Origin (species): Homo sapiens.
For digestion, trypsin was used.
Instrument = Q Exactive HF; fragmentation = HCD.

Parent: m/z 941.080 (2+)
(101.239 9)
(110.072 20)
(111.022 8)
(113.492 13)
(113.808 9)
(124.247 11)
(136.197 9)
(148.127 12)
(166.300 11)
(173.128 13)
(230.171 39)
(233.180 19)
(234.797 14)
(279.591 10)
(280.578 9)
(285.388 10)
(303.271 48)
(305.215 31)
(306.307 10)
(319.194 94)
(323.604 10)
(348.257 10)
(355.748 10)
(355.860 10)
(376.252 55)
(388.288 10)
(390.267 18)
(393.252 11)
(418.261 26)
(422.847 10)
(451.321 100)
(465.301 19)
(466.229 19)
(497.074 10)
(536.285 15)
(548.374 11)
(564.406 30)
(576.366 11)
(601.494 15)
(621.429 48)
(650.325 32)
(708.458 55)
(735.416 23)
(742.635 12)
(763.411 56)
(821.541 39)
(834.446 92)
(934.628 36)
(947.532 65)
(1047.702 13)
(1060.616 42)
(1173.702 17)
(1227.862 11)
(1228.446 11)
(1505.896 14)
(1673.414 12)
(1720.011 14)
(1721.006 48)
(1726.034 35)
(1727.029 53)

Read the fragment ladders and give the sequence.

The precursor ion (m/z 941.080, charge 2+) has a neutral mass of 1880.145 Da.

y ladder, read from the C-terminal end, beginning with water plus a proton (19.018):
y1 451.321: +432.303 = K(+304.21)
y2 564.406: +113.085 = L/I
y3 621.429: +57.023 = G
y4 708.458: +87.029 = S
y5 821.541: +113.083 = L/I
y6 934.628: +113.087 = L/I
y7 1047.702: +113.074 = L/I
y? 1505.896: +458.194 = a stretch of undetermined residues
End of the y ladder to MH+: 375.26 = A with the terminal +304.21

b ladder, read from the N-terminal end, beginning with a proton (1.007):
b1 376.252: +375.245 = A with the terminal +304.21
b2 536.285: +160.033 = C(+57.02)
b? 650.325: +114.040 = a mass that would fit N, or G + G
b? 763.411: +113.086 = L/I
b? 834.446: +71.035 = A
b? 947.532: +113.086 = L/I
b? 1060.616: +113.084 = L/I
b? 1173.702: +113.086 = L/I

What the steps support is [TMTpro]-AC[Carbamidomethyl]<gap 114.040>LALLLSGLK[TMTpro]; they leave the rest open. L stands for leucine or isoleucine, which have the same mass.

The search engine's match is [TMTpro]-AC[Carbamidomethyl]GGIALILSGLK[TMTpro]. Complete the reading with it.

114.040 = GG (calculated 114.043)
Whole peptide: calculated 1880.141 Da, measured 1880.145.

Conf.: 99%
Assignments: y(1) = 451.321 | y(2) = 564.406 | y(3) = 621.429 | y(4) = 708.458 | y(5) = 821.541 | y(6) = 934.628 | y(7) = 1047.702 | y(12) = 1505.896 | b(1) = 376.252 | b(2) = 536.285 | b(4) = 650.325 | b(5) = 763.411 | b(6) = 834.446 | b(7) = 947.532 | b(8) = 1060.616 | b(9) = 1173.702 | a(1) = 348.257 | a(5) = 735.416 | tag ion = 305.215